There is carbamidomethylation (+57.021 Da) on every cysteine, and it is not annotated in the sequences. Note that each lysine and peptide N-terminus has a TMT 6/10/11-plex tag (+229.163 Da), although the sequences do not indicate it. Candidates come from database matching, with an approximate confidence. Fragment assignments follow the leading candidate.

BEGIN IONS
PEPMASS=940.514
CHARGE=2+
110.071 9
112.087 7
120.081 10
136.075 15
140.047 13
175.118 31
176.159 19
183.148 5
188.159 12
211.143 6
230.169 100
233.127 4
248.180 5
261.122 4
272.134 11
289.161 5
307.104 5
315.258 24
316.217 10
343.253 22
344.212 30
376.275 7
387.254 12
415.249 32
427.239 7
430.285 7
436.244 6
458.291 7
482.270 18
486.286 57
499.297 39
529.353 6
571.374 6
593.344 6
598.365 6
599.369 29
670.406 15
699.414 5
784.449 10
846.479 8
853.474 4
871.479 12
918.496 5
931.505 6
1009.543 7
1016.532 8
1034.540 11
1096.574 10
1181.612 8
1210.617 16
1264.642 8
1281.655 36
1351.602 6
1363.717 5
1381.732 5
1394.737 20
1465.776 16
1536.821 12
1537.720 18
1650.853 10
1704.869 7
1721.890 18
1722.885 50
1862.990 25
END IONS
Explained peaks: 175.118: y1 | 289.161: y2 | 499.297: y4 | 598.365: y5 | 699.414: y6 | 846.479: y7 | 1009.543: y8 | 1096.574: y9 | 1210.617: y10 | 1281.655: y11 | 1394.737: y12 | 1465.776: y13 | 1536.821: y14 | 344.212: b1 | 415.249: b2 | 486.286: b3 | 599.369: b4 | 670.406: b5 | 784.449: b6 | 871.479: b7 | 1034.540: b8 | 1181.612: b9 | 1381.732: b11 | 272.134: y2-NH3 | 482.270: y4-NH3 | 853.474: b7-H2O | 1016.532: b8-H2O | 1264.642: b10-H2O | 1363.717: b11-H2O | 316.217: a1 | 387.254: a2 | 458.291: a3 | 571.374: a4 | 931.505: parent-H2O++ | 183.148: PI-CO internal | 211.143: PI internal | 112.087: immonium R-NH3 | 120.081: immonium F | 136.075: immonium Y | 230.169: cleaved tag
First choice: NAAIANSYFTVPINR (0.99)
Modified residues: only the fixed ones | Formula: C82[13C]4H135N22[15N]O24 | Cleavages seen: 13 of 14 | Organism: Nematostella vectensis

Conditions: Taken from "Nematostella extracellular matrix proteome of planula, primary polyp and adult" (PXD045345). The analysed material came from Nematostella vectensis. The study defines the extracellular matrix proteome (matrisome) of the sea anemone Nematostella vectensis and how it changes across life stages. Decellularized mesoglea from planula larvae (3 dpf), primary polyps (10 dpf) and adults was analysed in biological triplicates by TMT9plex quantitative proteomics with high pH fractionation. The sample: material: decellularized mesoglea (extracellular matrix). The proteins were cleaved with trypsin. MS/MS acquired on Q Exactive.